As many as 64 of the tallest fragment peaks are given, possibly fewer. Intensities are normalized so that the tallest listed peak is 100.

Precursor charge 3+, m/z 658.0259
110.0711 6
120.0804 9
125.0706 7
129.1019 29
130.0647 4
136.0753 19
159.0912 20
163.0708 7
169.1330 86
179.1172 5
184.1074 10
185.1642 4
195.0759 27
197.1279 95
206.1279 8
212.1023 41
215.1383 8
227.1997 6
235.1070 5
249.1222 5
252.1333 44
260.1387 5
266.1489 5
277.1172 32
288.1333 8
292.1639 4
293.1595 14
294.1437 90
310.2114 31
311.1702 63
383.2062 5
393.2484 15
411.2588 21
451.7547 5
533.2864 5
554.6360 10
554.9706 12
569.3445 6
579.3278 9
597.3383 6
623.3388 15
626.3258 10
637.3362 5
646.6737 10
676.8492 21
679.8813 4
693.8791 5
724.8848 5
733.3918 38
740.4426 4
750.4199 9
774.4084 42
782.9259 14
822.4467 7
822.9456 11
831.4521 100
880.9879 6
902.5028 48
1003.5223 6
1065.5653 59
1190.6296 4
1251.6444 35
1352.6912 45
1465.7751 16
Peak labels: 163.0708 = y2 | 774.4084 = y7 | 902.5028 = y8 | 451.7547 = y8 2+ | 1065.5653 = y9 | 533.2864 = y9 2+ | 1251.6444 = y10 | 626.3258 = y10 2+ | 1352.6912 = y11 | 676.8492 = y11 2+ | 1465.7751 = y12 | 733.3918 = y12 2+ | 782.9259 = y13 2+ | 831.4521 = y14 2+ | 554.6360 = y14 3+ | 880.9879 = y15 2+ | 212.1023 = b2 | 311.1702 = b3 | 724.8848 = y12-NH3 2+ | 822.4467 = y14-H2O 2+ | 822.9456 = y14-NH3 2+ | 195.0759 = b2-NH3 | 293.1595 = b3-H2O | 294.1437 = b3-NH3 | 184.1074 = a2 | 169.1330 = PV-CO internal | 197.1279 = PV internal | 215.1383 = IT internal | 260.1387 = TW-CO internal | 288.1333 = TW internal | 292.1639 = YK internal | 310.2114 = PVI internal | 393.2484 = PVPV internal | 411.2588 = PVIT internal | 597.3383 = PVITW internal | 136.0753 = Imm-Y | 159.0912 = Imm-W | 554.9706 = y14 3+ isotope
Best candidate: NPVPVITWYKDNRLLSG [very high]
Monoisotopic mass: 1971.0578 Da
Cleavages seen: 10 of 16
Source protein: Hemicentin-1 (HMCN1, Q96RW7)
Protein positions: 1947-1963
Taxon: Homo sapiens
Observed mass: 1971.056 Da

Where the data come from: The material is from Homo sapiens. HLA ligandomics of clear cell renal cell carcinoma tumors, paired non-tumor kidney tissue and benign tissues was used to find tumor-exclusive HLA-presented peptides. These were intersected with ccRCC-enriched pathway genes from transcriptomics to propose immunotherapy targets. Sample conditions: material: tumor tissue; clinical group: clear cell renal cell carcinoma; extract: HLA class II peptides (Tü39 and L243 immunoprecipitation). The spectra come from peptides that were not subjected to protease digestion. Acquisition details: instrument LTQ Orbitrap, fragmentation HCD.